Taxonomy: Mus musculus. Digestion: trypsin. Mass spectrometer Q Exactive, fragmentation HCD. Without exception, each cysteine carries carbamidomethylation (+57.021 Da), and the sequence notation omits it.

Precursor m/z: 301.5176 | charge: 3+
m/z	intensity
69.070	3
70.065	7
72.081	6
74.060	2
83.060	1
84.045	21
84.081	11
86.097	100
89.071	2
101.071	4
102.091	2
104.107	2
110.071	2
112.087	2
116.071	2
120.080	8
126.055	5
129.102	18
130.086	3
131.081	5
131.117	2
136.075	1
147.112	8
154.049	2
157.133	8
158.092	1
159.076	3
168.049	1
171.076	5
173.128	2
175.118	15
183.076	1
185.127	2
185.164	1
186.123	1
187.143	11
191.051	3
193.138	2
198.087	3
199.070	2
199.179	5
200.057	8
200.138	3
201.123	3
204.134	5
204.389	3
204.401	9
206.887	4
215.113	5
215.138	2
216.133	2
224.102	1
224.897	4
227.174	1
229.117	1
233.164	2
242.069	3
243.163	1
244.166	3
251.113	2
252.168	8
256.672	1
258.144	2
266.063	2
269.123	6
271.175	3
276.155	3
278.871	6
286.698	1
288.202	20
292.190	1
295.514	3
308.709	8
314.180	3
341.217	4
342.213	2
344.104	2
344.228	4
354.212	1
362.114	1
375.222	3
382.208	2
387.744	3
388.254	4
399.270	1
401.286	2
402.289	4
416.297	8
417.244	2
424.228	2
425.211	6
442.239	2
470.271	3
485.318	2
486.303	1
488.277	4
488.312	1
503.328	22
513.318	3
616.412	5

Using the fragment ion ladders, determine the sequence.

The precursor appears at m/z 301.5176 with charge 3+; its neutral mass is 901.531 Da.

Series: y; read from: C-terminus; start: water plus a proton (19.018):
y1 175.118: +156.100 = R
y2 288.202: +113.084 = L/I
y3 416.297: +128.095 = K
y4 503.328: +87.031 = S
y5 616.412: +113.084 = L/I
Subtract the last y ion from the whole peptide (MH+): 286.13 = a gap, not read here

Partial sequence: [286.13 Da]LSKLR. Mass does not tell L from I, so L stands for either.

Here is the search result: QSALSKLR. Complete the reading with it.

- QSA: calculated 286.128, observed 286.13
Its calculated mass is 901.535 Da, and the precursor gives 901.531.

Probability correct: 99%
Ion assignments: Q-NH3 immonium (84.05), K-NH3 immonium (84.08), L/I immonium (86.10), a1 (101.07), R-NH3 immonium (112.09), internal SA-CO (131.08), internal AL-CO (157.13), y1-NH3 (158.09), internal SA (159.08), internal LS-CO (173.13), y1 (175.12), internal AL (185.13), b2-H2O (198.09), b2-NH3 (199.07), y3-NH3^2 (200.14), internal LS (201.12), internal SK (216.13), y4-H2O^2 (243.16), y4^2 (252.17), b3-H2O (269.12), y2-NH3 (271.18), y2 (288.20), parent-H2O^3 (295.51), y5^2 (308.71), y6^2 (344.23), b4-H2O (382.21), y7^2 (387.74), y3-NH3 (399.27), y3 (416.30), y4-H2O (485.32), y4-NH3 (486.30), y4 (503.33), y5 (616.41)